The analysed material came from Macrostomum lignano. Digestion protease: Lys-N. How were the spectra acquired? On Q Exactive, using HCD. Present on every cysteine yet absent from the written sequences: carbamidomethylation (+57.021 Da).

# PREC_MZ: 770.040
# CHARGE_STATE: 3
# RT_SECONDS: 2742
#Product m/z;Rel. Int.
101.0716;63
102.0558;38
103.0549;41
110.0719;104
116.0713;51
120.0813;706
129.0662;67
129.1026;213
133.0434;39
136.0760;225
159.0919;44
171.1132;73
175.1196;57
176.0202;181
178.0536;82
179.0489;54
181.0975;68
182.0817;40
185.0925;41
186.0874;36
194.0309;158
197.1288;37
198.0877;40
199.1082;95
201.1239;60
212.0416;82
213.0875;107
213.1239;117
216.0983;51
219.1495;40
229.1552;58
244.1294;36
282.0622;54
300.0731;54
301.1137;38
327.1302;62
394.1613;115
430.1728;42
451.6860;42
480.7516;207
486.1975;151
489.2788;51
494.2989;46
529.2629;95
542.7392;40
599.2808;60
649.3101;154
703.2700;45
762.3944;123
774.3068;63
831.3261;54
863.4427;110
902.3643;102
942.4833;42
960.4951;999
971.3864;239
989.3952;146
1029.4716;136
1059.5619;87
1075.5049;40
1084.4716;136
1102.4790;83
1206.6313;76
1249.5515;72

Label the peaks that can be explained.
960.4951 = y8, 120.0813 = F immonium, 971.3864 = b10-H2O, 136.0760 = Y immonium, 480.7516 = y8++, 649.3101 = y5, 486.1975 = b10-H2O++, 989.3952 = b10, 1084.4716 = b11-H2O, 762.3944 = y6, 863.4427 = y7, 110.0719 = H immonium, 902.3643 = b9, 199.1082 = internal PT, 1059.5619 = y9, 1102.4790 = b11, 1206.6313 = y10, 171.1132 = internal PT-CO, 1249.5515 = b12, 181.0975 = internal PT-H2O, 129.0662 = internal AG, 774.3068 = b7, 101.0716 = internal AG-CO, 201.1239 = internal SL, 175.1196 = y1, 831.3261 = b8, 216.0983 = internal GAS, 489.2788 = y4, 703.2700 = b6, 430.1728 = b3, 942.4833 = y8-H2O, 451.6860 = b9++, 542.7392 = b11-H2O++, 198.0877 = internal GAS-H2O, 133.0434 = C(cam) immonium, 102.0558 = a1, 197.1288 = internal VP

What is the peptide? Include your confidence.
EYHSADAGASLFVPTICSNLR
Confidence: 0.99

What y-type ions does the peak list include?
y1, y4, y5, y6, y7, y8, y9 and y10.

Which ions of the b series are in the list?
b3, b6, b7, b8, b9, b10, b11 and b12.

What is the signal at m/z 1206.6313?
m/z 1206.6313 is labelled y10, which refers to the last 10 residues (FVPTICSNLR), charge 1+.

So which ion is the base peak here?
Peak at m/z 960.4951, assigned y8: the last 8 residues (PTICSNLR), charge 1+.